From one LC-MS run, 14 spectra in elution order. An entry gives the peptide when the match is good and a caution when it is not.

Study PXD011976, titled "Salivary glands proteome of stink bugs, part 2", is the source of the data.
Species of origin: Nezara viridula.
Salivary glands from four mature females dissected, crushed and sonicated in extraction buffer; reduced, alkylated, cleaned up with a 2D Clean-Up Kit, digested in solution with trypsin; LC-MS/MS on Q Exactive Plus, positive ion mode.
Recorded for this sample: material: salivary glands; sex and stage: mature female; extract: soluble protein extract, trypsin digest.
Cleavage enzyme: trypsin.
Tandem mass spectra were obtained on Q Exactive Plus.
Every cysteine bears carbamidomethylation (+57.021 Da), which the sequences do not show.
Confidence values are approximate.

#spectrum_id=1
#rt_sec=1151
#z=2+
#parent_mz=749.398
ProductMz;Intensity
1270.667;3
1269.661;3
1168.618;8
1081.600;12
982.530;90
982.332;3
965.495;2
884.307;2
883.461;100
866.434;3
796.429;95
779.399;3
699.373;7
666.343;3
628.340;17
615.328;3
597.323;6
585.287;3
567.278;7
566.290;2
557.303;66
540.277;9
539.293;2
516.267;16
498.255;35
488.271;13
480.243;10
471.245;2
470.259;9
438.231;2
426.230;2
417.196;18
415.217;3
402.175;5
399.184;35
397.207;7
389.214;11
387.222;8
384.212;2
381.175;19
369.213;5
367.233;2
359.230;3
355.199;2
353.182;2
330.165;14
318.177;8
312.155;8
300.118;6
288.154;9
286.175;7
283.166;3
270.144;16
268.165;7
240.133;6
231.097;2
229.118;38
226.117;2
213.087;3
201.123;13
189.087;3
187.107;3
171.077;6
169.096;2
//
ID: VETSVVSPAAPAAGNK
Match confidence: near certain
Modified residues: none
Share of listed intensity explained: 86%
Cleavages seen: 11 of 15
Protein: Large ribosomal subunit protein eL6 (NEZAVI_LOCUS12975, A0A9P0HM39)
Assignments: y10 883.461, y9 796.429, y11 982.530, y6 557.303, b2 229.118, b4-H2O 399.184, b5-H2O 498.255, b4 417.196, y7 628.340, int. TSV-H2O 270.144, b5 516.267, b3 330.165, a2 201.123, a5 488.271, y12 1081.600, y4 389.214, int. TSV 288.154, y6-NH3 540.277, b3-H2O 312.155, y13 1168.618, y3 318.177, int. TSVV 387.222, y8 699.373, int. SVV-H2O 268.165, int. SVV 286.175, int. TS-H2O 171.077, b6-H2O 597.323, int. PAA 240.133, int. SV 187.107, y9-NH3 779.399, int. ET-H2O 213.087, b6 615.328, y10-NH3 866.434, int. TS 189.087, y11-NH3 965.495, int. VSPA 355.199, int. PA 169.096, int. ET 231.097

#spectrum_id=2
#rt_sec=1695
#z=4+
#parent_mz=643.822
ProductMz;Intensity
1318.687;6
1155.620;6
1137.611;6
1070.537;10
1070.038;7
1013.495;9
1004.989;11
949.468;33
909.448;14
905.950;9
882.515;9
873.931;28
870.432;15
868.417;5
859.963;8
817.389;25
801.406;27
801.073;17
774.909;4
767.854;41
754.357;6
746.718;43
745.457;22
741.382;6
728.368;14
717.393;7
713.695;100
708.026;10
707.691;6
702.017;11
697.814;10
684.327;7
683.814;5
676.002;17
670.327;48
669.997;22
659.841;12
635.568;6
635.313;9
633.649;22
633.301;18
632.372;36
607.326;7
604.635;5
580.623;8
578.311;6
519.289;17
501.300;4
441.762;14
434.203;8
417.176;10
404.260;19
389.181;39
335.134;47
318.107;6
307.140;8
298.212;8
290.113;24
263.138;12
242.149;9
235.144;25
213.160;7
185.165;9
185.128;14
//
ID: GNYVLQSAHFHYGSEHLIDTKR
Match confidence: near certain
Modified residues: none
Share of listed intensity explained: 59%
Cleavages seen: 15 of 21
Protein: Carbonic anhydrase (NEZAVI_LOCUS622, A0A9P0E6A7)
Assignments: y18+++ 713.695, b3 335.134, y19+++ 746.718, y5 632.372, y16++ 949.468, y20+++ M+1 801.406, int. YV-CO 235.144, y6 745.457, y3 404.260, y17+++ 676.002, y4 519.289, y20+++ 801.073, y14++ 870.432, y12++ 728.368, y7++ 441.762, y11++ 659.841, int. YV 263.138, y17-NH3++ 1004.989, y18++ M+1 1070.537, b4-NH3 417.176, int. VL-CO 185.165, int. LQ 242.149, y15++ 905.950, y17++ 1013.495, y7 882.515, a3 307.140, b4 434.203, y14+++ 580.623, y18++ 1070.038, int. VL 213.160, y10 1155.620, y10++ 578.311, y10-H2O 1137.611, b3-NH3 318.107, y11 1318.687

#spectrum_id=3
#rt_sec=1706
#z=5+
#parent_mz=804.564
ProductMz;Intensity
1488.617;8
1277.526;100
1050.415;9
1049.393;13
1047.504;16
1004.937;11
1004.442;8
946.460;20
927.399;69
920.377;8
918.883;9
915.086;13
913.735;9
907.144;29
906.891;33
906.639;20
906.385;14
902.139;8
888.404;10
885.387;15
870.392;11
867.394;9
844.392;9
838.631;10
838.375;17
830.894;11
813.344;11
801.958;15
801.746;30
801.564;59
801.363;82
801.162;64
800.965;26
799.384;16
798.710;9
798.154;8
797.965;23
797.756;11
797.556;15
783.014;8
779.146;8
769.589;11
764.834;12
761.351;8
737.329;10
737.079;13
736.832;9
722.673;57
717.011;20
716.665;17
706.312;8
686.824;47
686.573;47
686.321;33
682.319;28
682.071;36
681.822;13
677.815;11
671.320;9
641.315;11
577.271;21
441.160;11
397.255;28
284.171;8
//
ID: (pyro)-QAEELDHNEIDPNHIDPGHVDHQNPHTFESADLHK
Match confidence: very likely
Modified residues: cyclisation to pyroglutamate on the N-terminus
Share of listed intensity explained: 52%
Cleavages seen: 15 of 34
Protein: EF-hand domain-containing protein (NEZAVI_LOCUS2724, A0A9P0EBB8)
Assignments: b11 1277.526, precursor-NH3^5 M+1 801.363, b16++ 927.399, precursor-NH3^5 801.162, precursor-NH3^5 M+2 801.564, y19+++ 722.673, y3 397.255, precursor-H2O^5 800.965, int. PNHID 577.271, y8 946.460, y7 799.384, y9 1047.504, b18++ M+1 1004.937, y14++ 830.894, b4 441.160, b14++ 813.344, y11++ 641.315, y15++ 888.404, y21+++ 798.710, y22+++ 844.392, b16-NH3++ 918.883, y17+++ 671.320, b13 1488.617, y2 284.171, b8 920.377, b18++ 1004.442

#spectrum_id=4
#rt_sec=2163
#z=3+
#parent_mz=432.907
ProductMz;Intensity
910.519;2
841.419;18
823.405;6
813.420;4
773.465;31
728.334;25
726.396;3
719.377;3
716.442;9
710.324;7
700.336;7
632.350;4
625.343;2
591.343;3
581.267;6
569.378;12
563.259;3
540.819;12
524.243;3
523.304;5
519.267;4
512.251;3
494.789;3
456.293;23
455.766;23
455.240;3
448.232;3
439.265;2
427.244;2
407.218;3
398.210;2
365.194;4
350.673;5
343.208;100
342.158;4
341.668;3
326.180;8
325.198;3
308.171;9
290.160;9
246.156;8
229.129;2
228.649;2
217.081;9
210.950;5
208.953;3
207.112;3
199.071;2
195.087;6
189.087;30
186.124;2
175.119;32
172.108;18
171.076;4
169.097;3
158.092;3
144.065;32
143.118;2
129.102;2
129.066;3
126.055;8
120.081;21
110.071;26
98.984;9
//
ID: DTGLHGFILPAR
Match confidence: near certain
Modified residues: none
Share of listed intensity explained: 79%
Cleavages seen: 10 of 11
Protein: Peptidase M14 domain-containing protein (NEZAVI_LOCUS11112, A0A9P0MRF5)
Assignments: y3 343.208, y1 175.119, y7 773.465, a2 189.087, immonium H 110.071, b7 728.334, y4 456.293, y8++ 455.766, immonium F 120.081, b8 841.419, y3++ 172.108, y5 569.378, y10++ 540.819, int. GLH 308.171, y6 716.442, b2 217.081, y3-NH3 326.180, y2 246.156, b7-H2O 710.324, a7 700.336, b6 581.267, b8-H2O 823.405, int. HG 195.087, a8 813.420, int. HGF 342.158, int. GLHG 365.194, int. LHGF 455.240, y11++ 591.343, y3-H2O 325.198, b5 524.243, int. PA 169.097, b6-H2O 563.259, y1-NH3 158.092, y2-NH3 229.129, y8 910.519, b2-H2O 199.071, y4++ 228.649, y4-NH3 439.265

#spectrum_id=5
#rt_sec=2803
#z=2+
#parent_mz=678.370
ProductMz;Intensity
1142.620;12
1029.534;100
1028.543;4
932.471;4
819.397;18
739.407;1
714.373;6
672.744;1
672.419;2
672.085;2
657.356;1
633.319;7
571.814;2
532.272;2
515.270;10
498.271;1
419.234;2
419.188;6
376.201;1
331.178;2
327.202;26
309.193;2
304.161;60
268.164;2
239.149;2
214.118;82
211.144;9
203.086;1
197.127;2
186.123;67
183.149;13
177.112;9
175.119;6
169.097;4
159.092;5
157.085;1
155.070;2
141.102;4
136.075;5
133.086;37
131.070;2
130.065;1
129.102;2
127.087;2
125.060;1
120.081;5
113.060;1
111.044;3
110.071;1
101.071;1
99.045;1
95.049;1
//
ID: unknown

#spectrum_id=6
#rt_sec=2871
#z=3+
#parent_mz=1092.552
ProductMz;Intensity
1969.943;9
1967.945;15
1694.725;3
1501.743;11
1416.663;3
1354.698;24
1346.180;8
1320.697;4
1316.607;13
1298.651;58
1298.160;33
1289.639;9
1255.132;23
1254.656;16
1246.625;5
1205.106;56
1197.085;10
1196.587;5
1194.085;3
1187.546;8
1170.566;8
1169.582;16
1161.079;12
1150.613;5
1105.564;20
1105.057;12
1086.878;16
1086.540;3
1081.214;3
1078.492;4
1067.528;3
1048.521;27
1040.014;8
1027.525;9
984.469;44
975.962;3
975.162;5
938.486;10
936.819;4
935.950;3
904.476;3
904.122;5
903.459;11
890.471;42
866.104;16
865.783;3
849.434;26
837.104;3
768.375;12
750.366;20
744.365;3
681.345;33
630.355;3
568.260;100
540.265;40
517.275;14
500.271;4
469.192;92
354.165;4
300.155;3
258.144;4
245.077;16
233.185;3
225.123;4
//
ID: (pyro)-QIEDVLSVAEIKPVNNQVECHPYLNQQK
Match confidence: near certain
Modified residues: cyclisation to pyroglutamate on the N-terminus
Share of listed intensity explained: 86%
Cleavages seen: 18 of 27
Protein: NADP-dependent oxidoreductase domain-containing protein (NEZAVI_LOCUS9871, A0A9P0HEW4)
Assignments: b5 568.260, b4 469.192, y22++ M+1 1298.651, y20++ 1205.106, y16++ 984.469, y7 890.471, a5 540.265, b6 681.345, y22++ 1298.160, y17++ 1048.521, b8-H2O 849.434, y23++ 1354.698, y18++ M+1 1105.564, b7-H2O 750.366, int. ED 245.077, y21++ 1254.656, precursor-NH3+++ 1086.878, y19++ 1169.582, y16 1967.945, y4 517.275, y10 1316.607, y18++ 1105.057, b7 768.375, y19-NH3++ 1161.079, y20-NH3++ M+1 1197.085, b9 938.486, y22-NH3++ 1289.639, y8 1027.525, y17-NH3++ 1040.014, y23-NH3++ 1346.180, y9 1187.546, y20-NH3++ 1196.587, y2-NH3 258.144, b2 225.123, b3 354.165, y16-NH3++ 975.962, b10 1067.528, y15++ 935.950, precursor-H2O+++ 1086.540, y5 630.355, int. VAE 300.155, int. PYLNQQ 744.365

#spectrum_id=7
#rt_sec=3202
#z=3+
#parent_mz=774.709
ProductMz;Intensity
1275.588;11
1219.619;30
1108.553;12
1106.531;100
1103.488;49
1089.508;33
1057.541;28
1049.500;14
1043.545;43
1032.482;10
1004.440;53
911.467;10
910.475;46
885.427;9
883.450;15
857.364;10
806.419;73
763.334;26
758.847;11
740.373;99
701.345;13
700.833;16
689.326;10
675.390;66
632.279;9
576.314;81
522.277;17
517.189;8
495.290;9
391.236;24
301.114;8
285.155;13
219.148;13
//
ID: FVGPACMPSGVLGNEMVGQMLK
Match confidence: very likely
Modified residues: only the fixed ones
Share of listed intensity explained: 62%
Cleavages seen: 10 of 21
Protein: limulus clotting factor C (NEZAVI_LOCUS14981, A0A9P0MWT7)
Assignments: y10 1106.531, y5 576.314, y7 806.419, y6 675.390, b10 1004.440, b11 1103.488, y10-NH3 1089.508, y11 1219.619, b7 763.334, y3 391.236, y9 1049.500, a2 219.148, int. LGN 285.155, y9-NH3 1032.482, b6 632.279, int. GNE 301.114

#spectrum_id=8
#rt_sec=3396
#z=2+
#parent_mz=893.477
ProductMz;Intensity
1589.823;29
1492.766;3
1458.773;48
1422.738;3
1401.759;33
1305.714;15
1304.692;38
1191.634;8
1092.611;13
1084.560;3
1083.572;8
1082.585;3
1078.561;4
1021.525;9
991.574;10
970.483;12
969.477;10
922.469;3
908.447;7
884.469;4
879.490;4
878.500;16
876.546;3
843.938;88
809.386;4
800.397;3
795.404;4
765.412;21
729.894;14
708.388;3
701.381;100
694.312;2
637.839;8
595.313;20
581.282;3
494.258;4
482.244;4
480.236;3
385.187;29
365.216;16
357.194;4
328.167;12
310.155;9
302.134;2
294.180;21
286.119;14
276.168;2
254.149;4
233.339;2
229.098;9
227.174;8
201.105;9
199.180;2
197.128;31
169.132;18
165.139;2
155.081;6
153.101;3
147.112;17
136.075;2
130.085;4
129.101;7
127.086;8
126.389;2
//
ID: VPMGPPDTILGITEAFK
Match confidence: near certain
Modified residues: none
Share of listed intensity explained: 88%
Cleavages seen: 15 of 16
Protein: Aspartate aminotransferase (NEZAVI_LOCUS2797, A0A9P0E144)
Assignments: y13++ 701.381, y16++ 843.938, y14 1458.773, y12 1304.692, y13 1401.759, b2 197.128, b4 385.187, y15 1589.823, y7 765.412, y2 294.180, y5 595.313, a2 169.132, y1 147.112, y8 878.500, y3 365.216, y14++ 729.894, int. PMG 286.119, y10 1092.611, b3 328.167, y9 991.574, int. PM-CO 201.105, b10 1021.525, b3-H2O 310.155, int. PM 229.098, b12 1191.634, int. IL 227.174, int. GP-CO 127.086, b9 908.447, y1-H2O 129.101, int. GP 155.081, b11 1078.561, a4 357.194, precursor-H2O++ 884.469, b5 482.244, y15++ 795.404, y4 494.258, y1-NH3 130.085, b15 1492.766, y6 708.388, int. IL-CO 199.180, y2-H2O 276.168, b7 694.312, int. TEA 302.134

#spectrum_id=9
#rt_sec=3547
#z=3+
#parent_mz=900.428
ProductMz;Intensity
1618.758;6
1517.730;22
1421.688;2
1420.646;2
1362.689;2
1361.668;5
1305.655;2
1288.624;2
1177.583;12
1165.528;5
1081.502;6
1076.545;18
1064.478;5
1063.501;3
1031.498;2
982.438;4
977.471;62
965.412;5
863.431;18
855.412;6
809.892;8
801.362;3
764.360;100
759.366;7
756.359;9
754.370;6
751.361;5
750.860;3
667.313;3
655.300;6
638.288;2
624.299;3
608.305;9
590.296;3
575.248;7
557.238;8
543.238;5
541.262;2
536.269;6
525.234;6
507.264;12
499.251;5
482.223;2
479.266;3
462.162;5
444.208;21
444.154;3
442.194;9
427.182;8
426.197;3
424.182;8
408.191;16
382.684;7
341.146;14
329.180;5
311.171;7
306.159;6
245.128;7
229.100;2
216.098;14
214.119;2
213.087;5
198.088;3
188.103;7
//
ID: NTIDMPFYVTPDQTVNVPMMVMR
Match confidence: near certain
Modified residues: none
Share of listed intensity explained: 84%
Cleavages seen: 16 of 22
Protein: Serpin domain-containing protein (NEZAVI_LOCUS7016, A0A9P0H7T5)
Assignments: y6 764.360, y8 977.471, y13 1517.730, b4 444.208, y7 863.431, y9 1076.545, int. PFY 408.191, b2 216.098, int. PDQ 341.146, y10 1177.583, int. TPDQ 442.194, int. PFYVT 608.305, b5-H2O 557.238, y14++ 809.892, b4-NH3 427.182, int. PF 245.128, b5 575.248, a2 188.103, y13++ 759.366, b3-H2O 311.171, y6++ 382.684, y2 306.159, b9 1081.502, y4 536.269, int. PDQTVN 655.300, y14 1618.758, b8-NH3 965.412, b9-NH3 1064.478, b3 329.180, b10-NH3 1165.528, int. PD 213.087, y13-NH3++ M+1 751.361, b8 982.438, b4-H2O 426.197, b7-H2O 801.362, b9-H2O 1063.501, y5 667.313, y13-NH3++ 750.860, b2-H2O 198.088, y11 1305.655, int. VN 214.119, y11-NH3 1288.624, int. PDQTV 541.262, int. MP 229.100

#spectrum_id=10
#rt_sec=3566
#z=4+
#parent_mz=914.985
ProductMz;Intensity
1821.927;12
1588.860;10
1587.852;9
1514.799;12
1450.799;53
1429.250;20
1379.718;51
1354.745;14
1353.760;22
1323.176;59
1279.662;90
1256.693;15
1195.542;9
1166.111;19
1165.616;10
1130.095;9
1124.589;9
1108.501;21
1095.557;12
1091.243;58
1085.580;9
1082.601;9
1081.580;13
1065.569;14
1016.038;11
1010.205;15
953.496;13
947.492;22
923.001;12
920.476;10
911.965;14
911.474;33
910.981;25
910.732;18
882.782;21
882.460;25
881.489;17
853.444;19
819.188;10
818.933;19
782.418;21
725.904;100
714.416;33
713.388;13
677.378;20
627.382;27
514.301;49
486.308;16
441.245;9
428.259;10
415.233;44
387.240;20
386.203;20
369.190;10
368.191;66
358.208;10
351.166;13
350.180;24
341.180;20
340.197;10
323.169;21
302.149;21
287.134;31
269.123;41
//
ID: QASVPFGLVLSPMAEVADKEHPPPLVSFGEVGPVR
Match confidence: near certain
Modified residues: none
Share of listed intensity explained: 72%
Cleavages seen: 18 of 34
Protein: Protein transport protein Sec24C (NEZAVI_LOCUS12574, A0A9P0HLV5)
Assignments: y14++ 725.904, y24++ 1279.662, b4-H2O 368.191, y25++ 1323.176, y31+++ 1091.243, y14 1450.799, y26++ 1379.718, int. PFGLV 514.301, int. PFGL 415.233, b3-H2O 269.123, b3 287.134, int. PFGLVL 627.382, y25+++ 882.460, precursor-NH3++++ M+1 910.981, y13 1353.760, y9 947.492, b8-H2O 782.418, int. PFG 302.149, b4 386.203, y27++ 1429.250, y13++ 677.378, y24+++ 853.444, y22++ M+1 1166.111, precursor-NH3++++ 910.732, b9-H2O 881.489, y12 1256.693, y20++ 1065.569, y7 713.388, y17++ 923.001, b21-NH3++ 1095.557, y19++ 1016.038, y4 428.259, y22++ 1165.616, a4 358.208, y15 M+1 1588.860, y21++ 1130.095, b11-NH3 1082.601, y15 1587.852

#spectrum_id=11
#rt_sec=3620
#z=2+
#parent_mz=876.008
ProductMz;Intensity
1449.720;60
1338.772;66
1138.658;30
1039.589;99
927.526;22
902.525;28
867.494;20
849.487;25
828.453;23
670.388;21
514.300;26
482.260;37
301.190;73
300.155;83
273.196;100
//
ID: DAIISLVHLLQATTQK
Match confidence: very likely
Modified residues: none
Share of listed intensity explained: 54%
Cleavages seen: 5 of 15
Protein: Uncharacterized protein (NEZAVI_LOCUS15653, A0A9P0HUN6)
Assignments: y9 1039.589, b3 300.155, y12 1338.772, b5-H2O 482.260, y10 1138.658, y8 902.525, b8 849.487, precursor-NH3++ 867.494

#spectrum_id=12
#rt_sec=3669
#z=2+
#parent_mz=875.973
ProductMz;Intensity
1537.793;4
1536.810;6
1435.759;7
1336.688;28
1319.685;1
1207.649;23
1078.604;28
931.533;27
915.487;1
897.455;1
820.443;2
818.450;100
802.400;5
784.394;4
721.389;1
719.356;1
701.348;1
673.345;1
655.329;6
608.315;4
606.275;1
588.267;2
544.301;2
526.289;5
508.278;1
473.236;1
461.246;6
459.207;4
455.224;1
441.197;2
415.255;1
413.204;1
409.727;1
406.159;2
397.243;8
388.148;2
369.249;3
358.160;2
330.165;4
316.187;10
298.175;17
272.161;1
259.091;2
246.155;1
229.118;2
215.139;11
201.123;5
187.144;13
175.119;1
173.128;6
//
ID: TLTVEEFLPIFSQAR
Match confidence: near certain
Modified residues: none
Share of listed intensity explained: 92%
Cleavages seen: 11 of 14
Protein: Myosin light chain alkali (NEZAVI_LOCUS14005, A0A9P0HQJ9)
Assignments: y7 818.450, y9 1078.604, y11 1336.688, y8 931.533, y10 1207.649, b3-H2O 298.175, a2 187.144, b2 215.139, b3 316.187, b4-H2O 397.243, y12 1435.759, y13 1536.810, b6-H2O 655.329, y4 461.246, int. TV-CO 173.128, b7-H2O 802.400, int. TV 201.123, b5-H2O 526.289, y5 608.315, int. TVEE 459.207, int. TVE 330.165, int. VE 229.118, int. EEF 406.159, b5 544.301, int. VEE 358.160, int. EEF-H2O 388.148, int. EE 259.091, b6 673.345, b8-H2O 915.487, b4 415.255, y1 175.119, y7++ 409.727, y2 246.155

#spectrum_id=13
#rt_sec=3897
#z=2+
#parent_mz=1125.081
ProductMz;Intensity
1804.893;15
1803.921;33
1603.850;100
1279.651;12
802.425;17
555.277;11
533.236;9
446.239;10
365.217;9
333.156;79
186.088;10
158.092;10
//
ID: NAFIAEPNLSNLLVSDWFAK
Match confidence: very likely
Modified residues: none
Share of listed intensity explained: 89%
Cleavages seen: 6 of 19
Protein: 6-phosphogluconate dehydrogenase, decarboxylating (NEZAVI_LOCUS5388, A0A9P0ECU4)
Assignments: y14 1603.850, b3 333.156, y16 1803.921, y14++ 802.425, y11 1279.651, b4 446.239, a2 158.092, b2 186.088, y3 365.217

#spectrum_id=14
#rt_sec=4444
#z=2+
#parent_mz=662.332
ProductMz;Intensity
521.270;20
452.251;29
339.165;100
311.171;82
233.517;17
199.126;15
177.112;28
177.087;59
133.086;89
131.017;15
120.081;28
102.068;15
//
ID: (pyro)-QGGLLSLFNSFTG
Match confidence: very likely
Modified residues: cyclisation to pyroglutamate on the N-terminus
Share of listed intensity explained: 64%
Cleavages seen: 3 of 12
Protein: Neuropeptide (NEZAVI_LOCUS10464, A0A9P0HGL9)
Assignments: b4 339.165, a4 311.171, y2 177.087, b5 452.251, immonium F 120.081, b6-H2O 521.270